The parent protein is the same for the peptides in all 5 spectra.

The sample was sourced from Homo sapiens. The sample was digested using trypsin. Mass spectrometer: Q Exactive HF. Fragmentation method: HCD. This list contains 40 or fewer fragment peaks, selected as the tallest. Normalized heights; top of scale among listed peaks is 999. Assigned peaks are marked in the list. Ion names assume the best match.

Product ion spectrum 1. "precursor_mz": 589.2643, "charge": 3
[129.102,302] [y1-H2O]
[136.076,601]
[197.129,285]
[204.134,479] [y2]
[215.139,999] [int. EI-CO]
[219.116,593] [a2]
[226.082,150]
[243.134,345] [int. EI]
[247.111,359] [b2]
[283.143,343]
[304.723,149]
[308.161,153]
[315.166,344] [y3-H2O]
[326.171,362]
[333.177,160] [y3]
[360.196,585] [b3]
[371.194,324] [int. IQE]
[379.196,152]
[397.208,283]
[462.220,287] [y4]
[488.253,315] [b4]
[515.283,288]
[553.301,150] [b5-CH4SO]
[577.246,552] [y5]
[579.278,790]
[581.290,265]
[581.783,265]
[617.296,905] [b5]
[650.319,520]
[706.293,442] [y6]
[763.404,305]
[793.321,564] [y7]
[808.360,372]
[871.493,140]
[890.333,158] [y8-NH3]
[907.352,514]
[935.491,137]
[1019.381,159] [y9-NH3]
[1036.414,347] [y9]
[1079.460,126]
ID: M[Oxidation]VIQEIENSEDEEGK (0.99)

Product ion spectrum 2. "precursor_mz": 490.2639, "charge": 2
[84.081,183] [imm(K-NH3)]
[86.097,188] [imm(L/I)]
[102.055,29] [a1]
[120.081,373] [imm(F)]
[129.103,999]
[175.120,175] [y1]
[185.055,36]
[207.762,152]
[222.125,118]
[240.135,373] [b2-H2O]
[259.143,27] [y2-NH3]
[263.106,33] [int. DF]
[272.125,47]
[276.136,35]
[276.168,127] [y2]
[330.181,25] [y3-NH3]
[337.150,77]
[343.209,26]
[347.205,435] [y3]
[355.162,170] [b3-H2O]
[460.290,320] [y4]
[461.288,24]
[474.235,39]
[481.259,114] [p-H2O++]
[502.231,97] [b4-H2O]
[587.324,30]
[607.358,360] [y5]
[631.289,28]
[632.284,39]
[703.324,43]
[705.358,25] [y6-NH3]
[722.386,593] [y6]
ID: EKDFLATR (0.99)

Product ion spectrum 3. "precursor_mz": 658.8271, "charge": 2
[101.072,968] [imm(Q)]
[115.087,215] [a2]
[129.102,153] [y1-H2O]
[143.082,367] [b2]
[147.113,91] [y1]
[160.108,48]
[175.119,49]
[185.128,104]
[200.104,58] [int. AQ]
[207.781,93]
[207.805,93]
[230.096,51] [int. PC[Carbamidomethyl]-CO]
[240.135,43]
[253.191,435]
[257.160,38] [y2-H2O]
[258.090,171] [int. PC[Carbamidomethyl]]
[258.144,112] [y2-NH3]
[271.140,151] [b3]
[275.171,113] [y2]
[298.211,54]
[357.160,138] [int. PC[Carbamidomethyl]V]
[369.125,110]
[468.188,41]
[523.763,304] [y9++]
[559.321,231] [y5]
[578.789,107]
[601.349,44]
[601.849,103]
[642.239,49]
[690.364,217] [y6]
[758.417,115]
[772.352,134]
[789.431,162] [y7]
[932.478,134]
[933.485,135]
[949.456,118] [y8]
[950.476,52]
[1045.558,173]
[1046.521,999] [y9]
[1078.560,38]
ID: AAQPC[Carbamidomethyl]VMGNIQK (0.99)

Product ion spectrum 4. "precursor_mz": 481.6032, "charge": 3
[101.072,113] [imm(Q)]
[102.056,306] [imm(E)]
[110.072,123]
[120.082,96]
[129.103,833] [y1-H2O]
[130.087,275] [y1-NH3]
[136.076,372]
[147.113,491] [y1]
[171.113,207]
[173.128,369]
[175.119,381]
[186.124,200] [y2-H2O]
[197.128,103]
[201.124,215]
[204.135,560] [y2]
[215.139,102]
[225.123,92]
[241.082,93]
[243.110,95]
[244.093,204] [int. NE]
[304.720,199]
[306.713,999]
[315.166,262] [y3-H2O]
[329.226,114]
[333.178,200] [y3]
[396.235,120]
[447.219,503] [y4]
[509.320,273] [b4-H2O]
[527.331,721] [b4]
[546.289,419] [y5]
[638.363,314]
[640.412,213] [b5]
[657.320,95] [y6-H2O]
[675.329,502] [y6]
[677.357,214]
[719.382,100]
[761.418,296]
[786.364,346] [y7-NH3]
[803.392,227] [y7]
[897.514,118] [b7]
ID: RKIEIQEVNEGK (0.99)

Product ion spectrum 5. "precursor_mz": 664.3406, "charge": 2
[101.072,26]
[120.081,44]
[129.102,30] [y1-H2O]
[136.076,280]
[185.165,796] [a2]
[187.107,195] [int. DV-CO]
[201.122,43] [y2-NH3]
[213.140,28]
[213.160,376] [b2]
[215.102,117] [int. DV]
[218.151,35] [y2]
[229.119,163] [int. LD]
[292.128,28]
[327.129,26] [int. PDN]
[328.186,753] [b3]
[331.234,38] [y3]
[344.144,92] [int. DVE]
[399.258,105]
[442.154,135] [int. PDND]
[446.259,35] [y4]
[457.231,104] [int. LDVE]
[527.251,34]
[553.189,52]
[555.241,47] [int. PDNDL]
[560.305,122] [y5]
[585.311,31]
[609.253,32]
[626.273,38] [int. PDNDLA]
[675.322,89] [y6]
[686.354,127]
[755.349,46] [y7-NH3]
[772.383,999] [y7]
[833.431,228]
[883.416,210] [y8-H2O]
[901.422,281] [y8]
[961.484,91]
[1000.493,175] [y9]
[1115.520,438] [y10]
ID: VLDVEPDNDLAK (0.99)

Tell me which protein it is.
Sperm-associated antigen 1 (SPAG1, Q07617).

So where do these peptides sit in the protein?
EKDFLATR (204-211), VLDVEPDNDLAK (302-313), MVIQEIENSEDEEGK (339-353), AAQPCVMGNIQK (376-387), RKIEIQEVNEGK (754-765).

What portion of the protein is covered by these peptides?
A total of 59 of 926 residues (6%).